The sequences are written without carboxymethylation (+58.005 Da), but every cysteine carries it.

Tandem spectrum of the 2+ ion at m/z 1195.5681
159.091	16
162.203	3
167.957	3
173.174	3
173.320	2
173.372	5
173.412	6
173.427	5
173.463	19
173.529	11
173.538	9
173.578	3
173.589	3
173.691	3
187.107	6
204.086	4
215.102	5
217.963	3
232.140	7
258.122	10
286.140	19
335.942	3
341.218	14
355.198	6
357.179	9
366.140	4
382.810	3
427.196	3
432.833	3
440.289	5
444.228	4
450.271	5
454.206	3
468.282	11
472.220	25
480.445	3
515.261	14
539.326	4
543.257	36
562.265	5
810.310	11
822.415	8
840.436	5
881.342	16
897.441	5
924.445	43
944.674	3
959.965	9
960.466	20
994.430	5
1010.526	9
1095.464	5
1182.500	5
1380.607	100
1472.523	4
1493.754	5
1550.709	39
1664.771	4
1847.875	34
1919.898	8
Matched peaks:
232.140	y2 +GR
562.265	y5 +SQD
810.310	y7 +SC
881.342	y8 +A
994.430	y9 +I
1095.464	y10 +T
1182.500	y11 +S
1380.607	y13 +PT
1550.709	y15 +GL
1847.875	y18 +PSI
924.445	y18^2+
959.965	y19^2+ +A
215.102	b2 +DV
286.140	b3 +A
472.220	b4 +W
543.257	b5 +A
840.436	b8 +PSI
897.441	b9 +G
1010.526	b10 +L
454.206	b4-18
822.415	b8-18
187.107	a2
444.228	a4
515.261	a5
258.122	internal AW
355.198	internal PSIG
468.282	internal PSIGL
159.091	imm(W)
960.466	y19^2+ M+1
Possible sequences:
  DVAWAPSIGLPTSTIASCSQDGR [high]
PTMs: only the fixed ones; Molecular formula: C101H160N28O37S; Calculated mass: 2389.1220 Da; Error: -0.1 ppm; Backbone bonds with an ion: 14 of 22; Observed mass: 2389.122 Da; Order not shown by the fragments: D1-V2, P6-I8, P11-T12, S17-C18, S19-D21, G22-R23

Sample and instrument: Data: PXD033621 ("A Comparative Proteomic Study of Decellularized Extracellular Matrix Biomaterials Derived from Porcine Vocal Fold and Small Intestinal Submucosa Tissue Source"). Species sampled: Sus scrofa. Protease: trypsin. Measured on Orbitrap Fusion.